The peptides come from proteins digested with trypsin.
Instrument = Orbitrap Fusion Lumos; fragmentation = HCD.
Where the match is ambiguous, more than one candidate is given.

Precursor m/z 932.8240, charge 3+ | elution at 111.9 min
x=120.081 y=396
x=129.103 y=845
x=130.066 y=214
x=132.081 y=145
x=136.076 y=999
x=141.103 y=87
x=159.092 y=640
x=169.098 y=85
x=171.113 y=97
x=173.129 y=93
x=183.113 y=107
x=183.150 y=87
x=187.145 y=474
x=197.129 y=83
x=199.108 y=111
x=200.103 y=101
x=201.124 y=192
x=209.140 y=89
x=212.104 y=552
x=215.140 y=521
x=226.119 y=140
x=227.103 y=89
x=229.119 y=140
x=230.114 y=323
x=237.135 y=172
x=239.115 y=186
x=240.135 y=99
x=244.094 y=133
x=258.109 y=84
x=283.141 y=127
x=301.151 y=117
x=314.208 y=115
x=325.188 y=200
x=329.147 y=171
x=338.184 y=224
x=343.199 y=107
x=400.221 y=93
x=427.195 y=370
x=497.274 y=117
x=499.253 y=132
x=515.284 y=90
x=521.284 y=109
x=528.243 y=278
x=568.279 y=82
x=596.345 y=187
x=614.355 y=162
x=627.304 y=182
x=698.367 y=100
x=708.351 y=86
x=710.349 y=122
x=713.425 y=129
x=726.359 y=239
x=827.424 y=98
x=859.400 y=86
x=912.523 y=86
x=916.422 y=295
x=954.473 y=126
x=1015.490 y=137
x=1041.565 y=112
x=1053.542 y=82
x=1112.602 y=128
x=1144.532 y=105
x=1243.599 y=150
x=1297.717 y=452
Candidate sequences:
- TLVNSVVAQEAVTQIVEVGTMVTHVGD	99%
PTMs: none
Chemical formula: C120H202N32O42S
Precursor error: +4.5 ppm
Neutral mass: 2795.450 Da
Cleavage: one end was not made by the enzyme
Assigned peaks:
x=120.081 y=396 unknown
x=129.103 y=845 unknown
x=130.066 y=214 unknown
x=132.081 y=145 unknown
x=136.076 y=999 unknown
x=141.103 y=87 unknown
x=159.092 y=640 unknown
x=169.098 y=85 unknown
x=171.113 y=97 unknown
x=173.129 y=93 unknown
x=183.113 y=107 unknown
x=183.150 y=87 unknown
x=187.145 y=474 a2
x=197.129 y=83 b2-H2O
x=199.108 y=111 unknown
x=200.103 y=101 unknown
x=201.124 y=192 unknown
x=209.140 y=89 unknown
x=212.104 y=552 unknown
x=215.140 y=521 b2
x=226.119 y=140 unknown
x=227.103 y=89 unknown
x=229.119 y=140 unknown
x=230.114 y=323 unknown
x=237.135 y=172 unknown
x=239.115 y=186 unknown
x=240.135 y=99 unknown
x=244.094 y=133 unknown
x=258.109 y=84 unknown
x=283.141 y=127 int VNS-H2O
x=301.151 y=117 int VNS
x=314.208 y=115 b3
x=325.188 y=200 int TQI-H2O
x=329.147 y=171 int AQE
x=338.184 y=224 int VTH
x=343.199 y=107 int TQI
x=400.221 y=93 int VNSV
x=427.195 y=370 y4
x=497.274 y=117 b5-H2O
x=499.253 y=132 unknown
x=515.284 y=90 b5
x=521.284 y=109 unknown
x=528.243 y=278 y5
x=568.279 y=82 unknown
x=596.345 y=187 b6-H2O
x=614.355 y=162 b6
x=627.304 y=182 unknown
x=698.367 y=100 unknown
x=708.351 y=86 unknown
x=710.349 y=122 unknown
x=713.425 y=129 b7
x=726.359 y=239 unknown
x=827.424 y=98 unknown
x=859.400 y=86 y8
x=912.523 y=86 b9
x=916.422 y=295 y9
x=954.473 y=126 unknown
x=1015.490 y=137 y10
x=1041.565 y=112 b10
x=1053.542 y=82 unknown
x=1112.602 y=128 b11
x=1144.532 y=105 y11
x=1243.599 y=150 y12
x=1297.717 y=452 unknown